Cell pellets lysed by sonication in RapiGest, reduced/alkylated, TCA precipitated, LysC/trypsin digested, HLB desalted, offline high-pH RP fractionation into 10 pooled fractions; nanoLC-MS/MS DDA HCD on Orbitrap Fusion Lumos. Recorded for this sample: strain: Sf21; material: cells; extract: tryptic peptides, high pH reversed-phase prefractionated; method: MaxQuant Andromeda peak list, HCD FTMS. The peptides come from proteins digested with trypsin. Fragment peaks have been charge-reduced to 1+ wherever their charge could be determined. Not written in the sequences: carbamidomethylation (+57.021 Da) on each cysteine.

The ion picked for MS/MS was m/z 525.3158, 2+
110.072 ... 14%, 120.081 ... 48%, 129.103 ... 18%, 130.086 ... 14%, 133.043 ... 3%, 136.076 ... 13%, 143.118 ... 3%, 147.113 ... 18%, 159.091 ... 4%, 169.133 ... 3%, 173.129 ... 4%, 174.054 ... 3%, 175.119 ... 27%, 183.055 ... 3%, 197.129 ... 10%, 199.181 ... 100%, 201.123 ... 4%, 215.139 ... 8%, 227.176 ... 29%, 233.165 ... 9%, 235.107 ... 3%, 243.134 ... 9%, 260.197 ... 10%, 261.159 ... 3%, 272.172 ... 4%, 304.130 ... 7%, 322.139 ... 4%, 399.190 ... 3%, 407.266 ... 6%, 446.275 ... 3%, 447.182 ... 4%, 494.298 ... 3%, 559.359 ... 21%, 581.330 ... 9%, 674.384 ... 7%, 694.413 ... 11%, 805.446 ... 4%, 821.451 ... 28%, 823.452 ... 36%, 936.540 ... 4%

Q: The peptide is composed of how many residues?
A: Residue count: 9.

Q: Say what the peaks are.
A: 147.113 = y1+ +K, 260.197 = y2+ +L, 407.266 = y3+ +F, 494.298 = y4+ +S, 581.330 = y5+ +S, 694.413 = y6+ +L, 823.452 = y7+ +E, 936.540 = y8+ +L, 227.176 = b2+ +LL, 129.103 = y1-H2O+, 130.086 = y1-NH3+, 805.446 = y7-H2O+, 199.181 = a2+, 173.129 = int. LS-CO, 201.123 = int. LS, 215.139 = int. LE-CO, 233.165 = int. FL-CO, 235.107 = int. SF, 243.134 = int. LE, 261.159 = int. FL, 304.130 = int. SSF-H2O, 322.139 = int. SSF, 120.081 = immonium F

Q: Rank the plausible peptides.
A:
1. LLELSSFLK (0.99)

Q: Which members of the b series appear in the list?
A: b2.